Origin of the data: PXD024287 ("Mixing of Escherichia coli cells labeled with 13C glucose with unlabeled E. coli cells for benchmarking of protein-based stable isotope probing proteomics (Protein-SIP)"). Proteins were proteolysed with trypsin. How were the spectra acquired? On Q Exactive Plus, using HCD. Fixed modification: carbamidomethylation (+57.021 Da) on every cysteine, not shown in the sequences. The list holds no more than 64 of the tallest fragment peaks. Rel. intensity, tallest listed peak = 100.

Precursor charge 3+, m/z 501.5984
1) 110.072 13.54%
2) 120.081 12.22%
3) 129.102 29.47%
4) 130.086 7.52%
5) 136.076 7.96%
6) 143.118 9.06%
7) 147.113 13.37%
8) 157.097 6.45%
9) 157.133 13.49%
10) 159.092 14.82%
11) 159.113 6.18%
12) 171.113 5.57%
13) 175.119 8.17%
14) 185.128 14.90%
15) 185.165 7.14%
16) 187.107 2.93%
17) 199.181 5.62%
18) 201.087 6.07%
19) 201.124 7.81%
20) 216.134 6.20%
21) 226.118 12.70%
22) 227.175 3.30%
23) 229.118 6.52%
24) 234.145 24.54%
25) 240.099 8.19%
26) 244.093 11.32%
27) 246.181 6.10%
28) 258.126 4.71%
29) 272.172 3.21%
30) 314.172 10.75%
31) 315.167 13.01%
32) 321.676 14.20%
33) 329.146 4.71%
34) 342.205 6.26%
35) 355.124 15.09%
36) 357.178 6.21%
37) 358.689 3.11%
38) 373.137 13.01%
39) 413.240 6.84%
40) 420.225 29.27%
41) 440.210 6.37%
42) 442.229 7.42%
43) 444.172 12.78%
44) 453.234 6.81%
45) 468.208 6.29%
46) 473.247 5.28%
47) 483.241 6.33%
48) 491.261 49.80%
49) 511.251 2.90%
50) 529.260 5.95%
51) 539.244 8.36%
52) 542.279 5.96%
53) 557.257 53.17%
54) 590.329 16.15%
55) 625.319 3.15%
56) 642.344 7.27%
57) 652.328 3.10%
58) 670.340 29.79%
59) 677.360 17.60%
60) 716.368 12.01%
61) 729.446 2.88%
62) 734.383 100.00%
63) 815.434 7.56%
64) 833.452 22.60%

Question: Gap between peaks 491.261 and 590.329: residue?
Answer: The gap equals 99.068 and corresponds to valine (V), which has a residue mass of 99.068.

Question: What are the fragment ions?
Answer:
y1: 147.113
y2: 234.145
y3: 420.225
y4: 491.261
y5: 590.329
y6: 677.360
y7: 734.383
y8: 833.452
b2: 185.128
b3: 314.172
b4: 442.229
b5: 557.257
b6: 670.340
y1-H2O: 129.102
y1-NH3: 130.086
y2-H2O: 216.134
y4-H2O: 473.247
y7-H2O: 716.368
y7-H2O^2: 358.689
y8-H2O: 815.434
b5-H2O: 539.244
b6-H2O: 652.328
a2: 157.133
a5: 529.260
a6: 642.344
int VA-CO: 143.118
int VG: 157.097
int SV-CO: 159.113
int VA: 171.113
int SV: 187.107
int AE: 201.087
int DI-CO: 201.124
int DI: 229.118
int QD: 244.093
int GSVA: 315.167
int AEQ: 329.146
int EQD-H2O: 355.124
int QDI: 357.178
int EQD: 373.137
int AEQD: 444.172
imm W: 159.092

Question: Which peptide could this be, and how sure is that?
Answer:
1. LAEQDIVGSVAWSK (confident, 99%)

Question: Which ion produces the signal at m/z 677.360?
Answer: The peak at m/z 677.360 is assigned to y6, which represents the last 6 residues (SVAWSK), charge 1+.

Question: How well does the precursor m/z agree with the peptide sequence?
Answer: theoretical_mz=501.5998; error=-2.8 ppm.

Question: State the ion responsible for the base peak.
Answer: The ion y7 accounts for m/z 734.383: the last 7 residues (GSVAWSK), charge 1+.